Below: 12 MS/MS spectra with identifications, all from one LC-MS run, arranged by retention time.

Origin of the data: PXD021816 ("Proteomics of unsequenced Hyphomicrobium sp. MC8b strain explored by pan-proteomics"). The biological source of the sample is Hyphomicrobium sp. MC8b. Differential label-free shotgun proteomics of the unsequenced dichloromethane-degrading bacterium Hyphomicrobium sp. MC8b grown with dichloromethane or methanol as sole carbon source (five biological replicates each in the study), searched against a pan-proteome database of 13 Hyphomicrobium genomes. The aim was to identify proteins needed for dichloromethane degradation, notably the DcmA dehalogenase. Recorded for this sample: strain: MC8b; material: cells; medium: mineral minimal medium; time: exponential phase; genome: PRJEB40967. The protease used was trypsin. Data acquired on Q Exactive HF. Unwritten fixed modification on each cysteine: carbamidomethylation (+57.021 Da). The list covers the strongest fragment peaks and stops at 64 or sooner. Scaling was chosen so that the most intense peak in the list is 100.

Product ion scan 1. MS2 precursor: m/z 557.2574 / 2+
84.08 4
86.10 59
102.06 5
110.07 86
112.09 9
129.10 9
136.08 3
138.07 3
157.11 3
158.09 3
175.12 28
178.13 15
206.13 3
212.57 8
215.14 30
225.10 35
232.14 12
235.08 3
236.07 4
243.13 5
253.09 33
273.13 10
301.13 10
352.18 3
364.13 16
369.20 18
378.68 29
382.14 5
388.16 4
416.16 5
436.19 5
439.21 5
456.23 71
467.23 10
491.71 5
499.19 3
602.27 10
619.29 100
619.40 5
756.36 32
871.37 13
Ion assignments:
y1 +R	175.12
y2 +G	232.14
y3 +H	369.20
y4 +S	456.23
y5 +Y	619.29
y6 +H	756.36
y6^2	378.68
y7 +D	871.37
y7^2	436.19
b2 +LE	243.13
y1-18	157.11
y1-17	158.09
y3-17	352.18
y4-17	439.21
y5-17	602.27
y8-18^2	491.71
a2	215.14
int(SH)	225.10
int(DH)	253.09
int(HY-28)	273.13
int(HY)	301.13
int(EDH-18)	364.13
int(EDH)	382.14
int(HYS)	388.16
int(DHY)	416.16
imm. L/I	86.10
imm. E	102.06
imm. H	110.07
imm. R-17	112.09
imm. Y	136.08
Suggested sequence: LEDHYSHGR
Probability: 0.99

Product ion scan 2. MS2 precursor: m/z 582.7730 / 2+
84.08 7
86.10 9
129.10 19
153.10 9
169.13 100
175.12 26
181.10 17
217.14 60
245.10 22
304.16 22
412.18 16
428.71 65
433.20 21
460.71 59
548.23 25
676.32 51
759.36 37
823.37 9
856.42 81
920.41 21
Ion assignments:
y1 +R	175.12
y2 +E	304.16
y3 +E	433.20
y4 +D	548.23
y5 +K	676.32
y6 +M(+15.99)	823.37
y6^2	412.18
y7 +P	920.41
y7^2	460.71
y6-64	759.36
y7-64	856.42
y7-64^2	428.71
a2	217.14
int(PM(+15.99))	245.10
imm. K-17	84.08
imm. L/I	86.10
Suggested sequence: LMPM(+15.99)KDEER
Probability: 0.99

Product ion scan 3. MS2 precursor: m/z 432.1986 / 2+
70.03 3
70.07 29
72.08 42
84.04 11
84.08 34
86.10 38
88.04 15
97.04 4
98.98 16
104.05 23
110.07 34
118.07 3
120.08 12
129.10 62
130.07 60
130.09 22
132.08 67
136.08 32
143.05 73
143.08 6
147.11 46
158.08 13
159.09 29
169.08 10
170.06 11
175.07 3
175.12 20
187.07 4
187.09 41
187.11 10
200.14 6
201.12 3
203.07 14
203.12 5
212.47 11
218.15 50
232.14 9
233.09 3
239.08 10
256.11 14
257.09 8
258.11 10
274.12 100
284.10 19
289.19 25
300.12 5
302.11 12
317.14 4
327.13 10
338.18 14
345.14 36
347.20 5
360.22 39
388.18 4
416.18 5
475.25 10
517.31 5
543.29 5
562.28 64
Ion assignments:
y1 +K	147.11
y2 +A	218.15
y3 +A	289.19
y4 +A	360.22
y5 +D	475.25
y6 +S	562.28
b2 +DW	302.11
y1-18	129.10
y1-17	130.09
y2-18	200.14
y2-17	201.12
b2-18	284.10
a1	88.04
a2	274.12
int(DAA)	258.11
int(SDAA)	345.14
imm. K-17	84.08
imm. W	159.09
Suggested sequence: DWSDAAAK
Probability: 0.99

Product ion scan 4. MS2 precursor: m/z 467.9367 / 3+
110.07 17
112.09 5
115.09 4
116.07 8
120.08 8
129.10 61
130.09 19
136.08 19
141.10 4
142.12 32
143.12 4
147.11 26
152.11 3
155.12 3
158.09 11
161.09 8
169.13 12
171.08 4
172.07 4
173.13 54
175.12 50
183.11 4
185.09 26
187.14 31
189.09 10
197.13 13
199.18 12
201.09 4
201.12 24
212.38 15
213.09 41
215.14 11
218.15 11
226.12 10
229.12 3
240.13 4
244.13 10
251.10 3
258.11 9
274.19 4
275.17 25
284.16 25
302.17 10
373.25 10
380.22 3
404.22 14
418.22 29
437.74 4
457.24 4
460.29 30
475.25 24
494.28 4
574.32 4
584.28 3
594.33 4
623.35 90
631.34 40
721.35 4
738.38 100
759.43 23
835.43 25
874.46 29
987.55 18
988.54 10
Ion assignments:
y1 +K	147.11
y2 +A	218.15
y3 +G	275.17
y4 +E	404.22
y5 +A	475.25
y6 +V	574.32
y7 +G	631.34
y8 +K	759.43
y8^2	380.22
y9 +D	874.46
y9^2	437.74
y10 +I	987.55
y10^2	494.28
y12^2 +SL	594.33
b2 +IT	215.14
b3 +S	302.17
y1-18	129.10
y1-17	130.09
y2-17	201.12
y5-18	457.24
b2-18	197.13
b3-18	284.16
a2	187.14
int(AEG)	258.11
Suggested sequence: ITSLIDKGVAEGAK
Probability: 0.99

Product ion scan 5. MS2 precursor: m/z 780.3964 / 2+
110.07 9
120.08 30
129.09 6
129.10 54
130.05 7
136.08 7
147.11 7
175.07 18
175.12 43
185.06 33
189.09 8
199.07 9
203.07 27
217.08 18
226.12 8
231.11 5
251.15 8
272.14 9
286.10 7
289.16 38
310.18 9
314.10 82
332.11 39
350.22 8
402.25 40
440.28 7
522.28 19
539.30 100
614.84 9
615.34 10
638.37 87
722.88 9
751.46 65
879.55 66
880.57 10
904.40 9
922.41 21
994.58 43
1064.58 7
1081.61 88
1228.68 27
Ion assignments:
y1 +R	175.12
y2 +N	289.16
y3 +I	402.25
y4 +H	539.30
y5 +V	638.37
y6 +L	751.46
y7 +K	879.55
y7^2	440.28
y8 +D	994.58
y9 +S	1081.61
y10 +F	1228.68
y10^2	614.84
y12^2 +SE	722.88
b2 +DS	203.07
b3 +E	332.11
b8	922.41
y2-17	272.14
y4-17	522.28
y9-17	1064.58
b2-18	185.06
b3-18	314.10
b8-18	904.40
a2	175.07
int(SE-28)	189.09
int(SE-18)	199.07
int(SE)	217.08
int(HI)	251.15
int(LVH)	350.22
imm. H	110.07
imm. F	120.08
y10^2 M+1	615.34
Suggested sequence: DSEFSDKLVHINR
Probability: 0.99

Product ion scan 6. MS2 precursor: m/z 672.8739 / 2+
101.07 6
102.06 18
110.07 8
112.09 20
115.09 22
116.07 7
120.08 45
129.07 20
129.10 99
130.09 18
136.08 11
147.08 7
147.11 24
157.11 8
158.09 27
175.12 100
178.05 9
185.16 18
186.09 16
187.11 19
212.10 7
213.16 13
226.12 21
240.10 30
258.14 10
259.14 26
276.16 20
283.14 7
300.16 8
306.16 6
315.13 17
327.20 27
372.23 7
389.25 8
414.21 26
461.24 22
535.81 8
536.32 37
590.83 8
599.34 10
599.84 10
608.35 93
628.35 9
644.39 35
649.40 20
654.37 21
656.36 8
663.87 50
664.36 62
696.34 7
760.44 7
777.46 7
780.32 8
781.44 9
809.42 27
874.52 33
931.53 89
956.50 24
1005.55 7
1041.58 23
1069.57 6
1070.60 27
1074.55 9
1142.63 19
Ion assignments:
y1 +R	175.12
y2 +T	276.16
y3 +L	389.25
y4 +F	536.32
y5 +I	649.40
y6 +Q	777.46
y7 +P	874.52
y8 +G	931.53
y10^2 +QR	608.35
b3 +EQR	414.21
b6 +GPQ	696.34
b7 +I	809.42
b8 +F	956.50
b9 +L	1069.57
y1-18	157.11
y1-17	158.09
y2-17	259.14
y3-17	372.23
y6-17	760.44
y9-17	1070.60
y9-17^2	535.81
y10-18^2	599.34
y10-17^2	599.84
b2-18	240.10
a1	102.06
a9	1041.58
parent-18^2	663.87
parent-17^2	664.36
int(PQ)	226.12
int(GPQ)	283.14
imm. Q	101.07
imm. R-17	112.09
imm. F	120.08
Suggested sequence: EQRGPQIFLTR
Probability: 0.99

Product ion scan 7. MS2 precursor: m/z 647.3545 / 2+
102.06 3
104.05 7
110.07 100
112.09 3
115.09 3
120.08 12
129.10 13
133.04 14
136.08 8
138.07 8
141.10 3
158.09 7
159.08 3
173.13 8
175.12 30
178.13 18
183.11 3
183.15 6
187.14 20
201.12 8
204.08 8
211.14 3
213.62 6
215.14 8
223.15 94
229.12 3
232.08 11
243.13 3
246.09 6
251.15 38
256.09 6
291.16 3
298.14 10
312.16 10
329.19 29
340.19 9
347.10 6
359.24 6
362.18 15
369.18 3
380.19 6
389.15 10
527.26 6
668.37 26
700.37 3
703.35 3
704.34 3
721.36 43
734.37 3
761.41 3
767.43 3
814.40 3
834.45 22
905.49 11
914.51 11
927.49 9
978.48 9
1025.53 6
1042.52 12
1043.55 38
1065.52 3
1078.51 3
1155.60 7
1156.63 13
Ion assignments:
y1 +R	175.12
y3 +PG	329.19
y6 +PLE	668.37
y8 +FV	914.51
y9 +E	1043.55
y10 +I	1156.63
b2 +HI	251.15
b3 +E	380.19
b4 +F	527.26
y1-17	158.09
y3-17	312.16
b3-18	362.18
a2	223.15
int(PL-28)	183.15
int(PL)	211.14
int(IE-28)	215.14
int(IE)	243.13
int(PLE)	340.19
imm. E	102.06
imm. H	110.07
imm. R-17	112.09
imm. F	120.08
Suggested sequence: HIEFVPLEPGR
Probability: 0.99

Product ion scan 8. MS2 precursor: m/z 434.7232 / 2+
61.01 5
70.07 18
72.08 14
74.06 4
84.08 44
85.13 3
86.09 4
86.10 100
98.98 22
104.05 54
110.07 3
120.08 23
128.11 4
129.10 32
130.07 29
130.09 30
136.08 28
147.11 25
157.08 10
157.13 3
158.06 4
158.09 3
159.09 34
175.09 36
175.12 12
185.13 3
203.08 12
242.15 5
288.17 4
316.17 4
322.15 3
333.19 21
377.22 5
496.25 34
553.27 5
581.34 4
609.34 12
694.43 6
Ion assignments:
y1 +K	147.11
y2 +W	333.19
y3 +Y	496.25
y4 +G	553.27
b2 +MA	203.08
b3 +L	316.17
y1-18	129.10
y1-17	130.09
a2	175.09
a3	288.17
int(AL-28)	157.13
int(AL)	185.13
int(ALG)	242.15
imm. K-17	84.08
imm. L/I	86.10
imm. M	104.05
imm. Y	136.08
imm. W	159.09
Suggested sequence: MALGYWK
Probability: 0.95

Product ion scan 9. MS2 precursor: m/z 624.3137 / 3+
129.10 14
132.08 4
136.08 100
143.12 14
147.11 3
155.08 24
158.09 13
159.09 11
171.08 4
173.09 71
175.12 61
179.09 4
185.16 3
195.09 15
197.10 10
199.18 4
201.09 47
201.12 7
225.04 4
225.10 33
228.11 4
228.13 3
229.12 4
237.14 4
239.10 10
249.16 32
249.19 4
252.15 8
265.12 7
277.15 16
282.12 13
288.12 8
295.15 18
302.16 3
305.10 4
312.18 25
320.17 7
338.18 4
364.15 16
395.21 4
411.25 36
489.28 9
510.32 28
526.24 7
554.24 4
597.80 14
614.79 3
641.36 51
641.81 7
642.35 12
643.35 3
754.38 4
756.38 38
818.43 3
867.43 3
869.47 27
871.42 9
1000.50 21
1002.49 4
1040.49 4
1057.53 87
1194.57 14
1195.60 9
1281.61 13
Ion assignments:
y1 +R	175.12
y2 +H	312.18
y3 +V	411.25
y4 +V	510.32
y5 +M	641.36
y6 +D	756.38
y7 +I	869.47
y8 +M	1000.50
y9 +G	1057.53
y10^2 +H	597.80
y11 +S	1281.61
b2 +AE	201.09
b3 +Y	364.15
b8	871.42
y1-17	158.09
y2-17	295.15
y9-17	1040.49
a2	173.09
int(HG)	195.09
int(SH-28)	197.10
int(LS)	201.12
int(SH)	225.10
int(ID)	229.12
int(VH)	237.14
int(YL-28)	249.16
int(YL)	277.15
int(SHG)	282.12
int(LSH-18)	320.17
int(LSH)	338.18
imm. Y	136.08
Suggested sequence: AEYLLSHGMIDMVVHR
Probability: 0.99

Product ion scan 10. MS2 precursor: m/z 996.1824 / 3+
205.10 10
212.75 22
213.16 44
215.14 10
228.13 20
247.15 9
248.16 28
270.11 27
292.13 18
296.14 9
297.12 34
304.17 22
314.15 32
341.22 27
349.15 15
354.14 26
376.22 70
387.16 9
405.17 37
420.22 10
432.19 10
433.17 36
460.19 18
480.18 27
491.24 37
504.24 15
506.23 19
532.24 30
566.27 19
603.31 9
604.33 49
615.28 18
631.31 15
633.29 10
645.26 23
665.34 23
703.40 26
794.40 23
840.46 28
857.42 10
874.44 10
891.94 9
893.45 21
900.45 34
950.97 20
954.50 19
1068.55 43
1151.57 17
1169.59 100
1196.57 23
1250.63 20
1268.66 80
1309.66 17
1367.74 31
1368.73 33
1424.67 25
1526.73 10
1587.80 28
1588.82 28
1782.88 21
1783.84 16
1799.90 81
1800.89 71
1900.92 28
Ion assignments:
y2 +TK	248.16
y4 +GA	376.22
y5 +D	491.24
y6 +I	604.33
y7 +V	703.40
y8 +H	840.46
y9 +N	954.50
y10 +N	1068.55
y11 +T	1169.59
y12 +V	1268.66
y13 +V	1367.74
y15 +GY	1587.80
y15^2	794.40
y17 +PD	1799.90
y17^2	900.45
y18 +T	1900.92
y18^2	950.97
b2 +IV	213.16
b3 +Q	341.22
b9	874.44
y11-18	1151.57
y12-18	1250.63
y17-17	1782.88
y17-17^2	891.94
b9-17	857.42
int(GF)	205.10
int(IT)	215.14
int(VQ)	228.13
int(FV)	247.15
int(PDG)	270.11
int(SGF)	292.13
int(GFV)	304.17
int(QGQ)	314.15
int(GSGF)	349.15
int(PDGY)	433.17
int(PDGYVV)	631.31
Suggested sequence: IVQGQGSGFVITPDGYVVTNNHVIDGATK
Probability: 0.99

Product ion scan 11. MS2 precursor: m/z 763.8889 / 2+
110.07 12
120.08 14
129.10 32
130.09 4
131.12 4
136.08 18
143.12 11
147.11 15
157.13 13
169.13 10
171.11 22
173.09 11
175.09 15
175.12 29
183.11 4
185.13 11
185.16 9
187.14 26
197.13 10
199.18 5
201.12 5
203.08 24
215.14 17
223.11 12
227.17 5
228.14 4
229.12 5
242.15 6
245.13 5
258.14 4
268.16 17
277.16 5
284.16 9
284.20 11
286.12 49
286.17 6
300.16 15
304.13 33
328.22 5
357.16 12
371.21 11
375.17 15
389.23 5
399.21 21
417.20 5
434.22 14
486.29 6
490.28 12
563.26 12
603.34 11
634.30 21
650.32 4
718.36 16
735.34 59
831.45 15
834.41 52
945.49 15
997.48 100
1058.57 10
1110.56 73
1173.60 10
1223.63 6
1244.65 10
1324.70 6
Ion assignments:
y1 +R	175.12
y3 +CV	434.22
y4 +E	563.26
y5 +A	634.30
y6 +T	735.34
y7 +V	834.41
y8 +Y	997.48
y9 +L	1110.56
y10 +I	1223.63
y11 +T	1324.70
b2 +MA	203.08
b3 +T	304.13
b3-18	286.12
b4-18	399.21
a2	175.09
int(AT)	173.09
int(VT-18)	183.11
int(TI-28)	187.14
int(TI-18)	197.13
int(IL-28)	199.18
int(VT)	201.12
int(TI)	215.14
int(IL)	227.17
int(ATI-18)	268.16
int(LY)	277.16
int(ATI)	286.17
int(TIL)	328.22
imm. Y	136.08
Suggested sequence: MATILYVTAECVR
Probability: 0.99

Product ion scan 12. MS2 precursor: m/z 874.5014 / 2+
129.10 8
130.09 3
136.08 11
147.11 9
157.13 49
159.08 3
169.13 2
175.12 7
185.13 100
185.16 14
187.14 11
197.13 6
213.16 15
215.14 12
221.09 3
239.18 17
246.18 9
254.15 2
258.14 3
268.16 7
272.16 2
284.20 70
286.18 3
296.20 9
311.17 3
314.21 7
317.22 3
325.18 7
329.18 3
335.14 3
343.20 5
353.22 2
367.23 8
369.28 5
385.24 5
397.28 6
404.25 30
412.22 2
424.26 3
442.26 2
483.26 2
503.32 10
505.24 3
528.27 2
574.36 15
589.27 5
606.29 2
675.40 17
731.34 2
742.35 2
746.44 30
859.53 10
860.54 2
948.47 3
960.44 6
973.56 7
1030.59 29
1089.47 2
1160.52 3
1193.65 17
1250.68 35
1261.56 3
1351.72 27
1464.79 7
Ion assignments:
y1 +K	147.11
y2 +V	246.18
y3 +A	317.22
y4 +S	404.25
y5 +V	503.32
y6 +A	574.36
y7 +T	675.40
y8 +A	746.44
y9 +I	859.53
y10 +N	973.56
y11 +G	1030.59
y12 +Y	1193.65
y13 +G	1250.68
y14 +T	1351.72
y15 +L	1464.79
b2 +AI	185.13
b3 +V	284.20
b4 +L	397.28
y1-18	129.10
y1-17	130.09
a2	157.13
a4	369.28
int(TG)	159.08
int(IV-28)	185.16
int(LT-28)	187.14
int(LT-18)	197.13
int(IV)	213.16
int(LT)	215.14
int(GY)	221.09
int(LTG-18)	254.15
int(AVS)	258.14
int(IAT-18)	268.16
int(LTG)	272.16
int(IAT)	286.18
int(VLT-18)	296.20
int(VLT)	314.21
int(AVSA)	329.18
int(YGN)	335.14
int(ATAV)	343.20
imm. Y	136.08
Suggested sequence: AIVLTGYGNIATAVSAVK
Probability: 0.99